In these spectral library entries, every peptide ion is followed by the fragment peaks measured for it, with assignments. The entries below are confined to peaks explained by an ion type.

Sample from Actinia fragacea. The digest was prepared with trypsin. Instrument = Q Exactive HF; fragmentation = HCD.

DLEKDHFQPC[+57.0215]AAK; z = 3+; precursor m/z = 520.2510
-----
101.072|10 = Q immonium
102.056|8 = E immonium
110.072|13 = H immonium
120.081|57 = F immonium
129.103|66 = y1-H2O
130.087|24 = y1-NH3
133.043|10 = C(cam) immonium
147.113|36 = y1
201.124|100 = a2
218.151|11 = y2
229.119|16 = b2
230.096|4 = PC[+57.0215]-CO internal
253.094|5 = DH internal
258.091|8 = PC[+57.0215] internal
276.135|5 = FQ internal
289.188|10 = y3
329.128|12 = PC[+57.0215]A internal
400.164|11 = DHF internal
449.220|5 = y4
507.239|5 = b8^2+
546.271|45 = y5
656.809|7 = y11-H2O^2+
657.305|20 = y6-NH3
665.818|9 = y11^2+
710.353|6 = a6
738.342|13 = b6
821.398|7 = y7
-----
Assignment confidence: firm, 99%

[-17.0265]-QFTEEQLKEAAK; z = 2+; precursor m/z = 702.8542
-----
101.072|4 = Q immonium
102.056|9 = E immonium
120.081|4 = F immonium
129.103|100 = y1-H2O
130.087|19 = y1-NH3
147.113|35 = y1
201.124|4 = y2-NH3
203.103|4 = TE-CO internal
213.087|7 = TE-H2O internal
218.150|16 = y2
231.098|11 = TE internal
231.113|7 = a2
240.134|5 = KE-H2O internal
241.083|3 = EE-H2O internal
258.109|4 = EQ internal
258.145|5 = KE internal
259.093|7 = EE internal
259.109|4 = b2
289.187|16 = y3
332.162|3 = a3
342.147|8 = b3-H2O
360.159|17 = b3
400.220|7 = y4-H2O
418.230|13 = y4
449.754|5 = y8-H2O^2+
458.759|5 = y8^2+
471.188|14 = b4-H2O
489.198|9 = b4
514.277|4 = y9-H2O^2+
523.280|6 = y9^2+
546.325|15 = y5
573.804|12 = y10^2+
600.230|4 = b5-H2O
618.241|11 = b5
659.410|13 = y6
693.849|9 = precursor-H2O^2+
746.298|5 = b6
770.447|5 = y7-NH3
787.468|11 = y7
859.379|6 = b7
898.501|4 = y8-H2O
916.511|15 = y8
1045.553|7 = y9
1116.522|7 = b9
1146.600|6 = y10
1187.558|5 = b10
-----
Assignment confidence: firm, 99%

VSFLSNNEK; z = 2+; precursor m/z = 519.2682
-----
102.055|5 = E immonium
120.081|100 = F immonium
129.103|18 = y1-H2O
130.087|6 = y1-NH3
147.113|11 = y1
159.113|39 = a2
169.098|6 = b2-H2O
187.108|29 = b2
201.124|4 = LS internal
202.083|4 = SN internal
207.113|20 = SF-CO internal
233.165|24 = FL-CO internal
235.108|9 = SF internal
244.094|4 = NE internal
258.145|7 = y2-H2O
261.160|6 = FL internal
276.156|5 = y2
316.127|4 = SNN internal
316.166|21 = b3-H2O
334.176|4 = b3
348.193|4 = SFL internal
373.169|5 = y3-NH3
390.199|11 = y3
445.169|5 = SNNE internal
487.215|4 = y4-NH3
504.242|14 = y4
574.247|8 = y5-NH3
591.274|76 = y5
686.347|4 = y6-H2O
687.332|5 = y6-NH3
704.357|51 = y6
851.425|39 = y7
920.445|6 = y8-H2O
921.437|5 = y8-NH3
938.458|37 = y8
-----
Assignment confidence: firm, 99%

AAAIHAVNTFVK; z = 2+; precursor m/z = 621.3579
-----
110.072|67 = H immonium
115.087|25 = a2
120.081|99 = F immonium
129.103|100 = y1-H2O
130.087|41 = y1-NH3
143.082|39 = b2
147.113|88 = y1
209.104|15 = HA internal
214.119|73 = b3
246.182|19 = y2
251.151|11 = IH internal
436.269|12 = a5
458.257|40 = y8^2+
464.262|20 = b5
535.301|17 = b6
608.340|10 = y5
634.367|13 = b7
707.408|20 = y6
778.445|40 = y7
831.448|12 = b9-H2O
849.457|15 = b9
915.504|42 = y8
-----
Assignment confidence: firm, 99%

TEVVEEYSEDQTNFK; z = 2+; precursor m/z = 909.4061
-----
101.071|5 = Q immonium
120.081|6 = F immonium
129.103|27 = y1-H2O
130.087|7 = y1-NH3
136.076|14 = Y immonium
147.113|18 = y1
171.150|9 = VV-CO internal
199.144|8 = VV internal
201.123|8 = EV-CO internal
203.103|14 = a2
229.119|8 = EV internal
231.098|100 = b2
312.155|6 = b3-H2O
328.187|5 = EVV internal
330.166|59 = b3
358.161|7 = VEE internal
408.226|9 = y3
429.232|9 = b4
509.272|12 = y4
540.266|6 = b5-H2O
637.330|12 = y5
752.357|11 = y6
881.400|9 = y7
968.435|27 = y8
1131.496|26 = y9
1260.533|19 = y10
1371.567|7 = y11-H2O
1372.558|7 = y11-NH3
1389.582|28 = y11
1488.649|17 = y12
-----
Assignment confidence: firm, 99%

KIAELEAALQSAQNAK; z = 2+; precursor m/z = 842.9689
-----
101.072|23 = Q immonium
129.103|100 = y1-H2O
130.087|22 = y1-NH3
147.113|64 = y1
314.172|30 = IAE internal
315.167|25 = y3-NH3
332.194|24 = y3
442.268|20 = b4
555.351|18 = b5
618.320|25 = y6
684.390|17 = b6
746.378|18 = y7
755.424|15 = b7
826.457|16 = b8
859.464|20 = y8
930.495|30 = y9
1001.540|47 = y10
1130.579|35 = y11
1243.661|39 = y12
1372.698|22 = y13
1443.743|47 = y14
-----
Assignment confidence: firm, 99%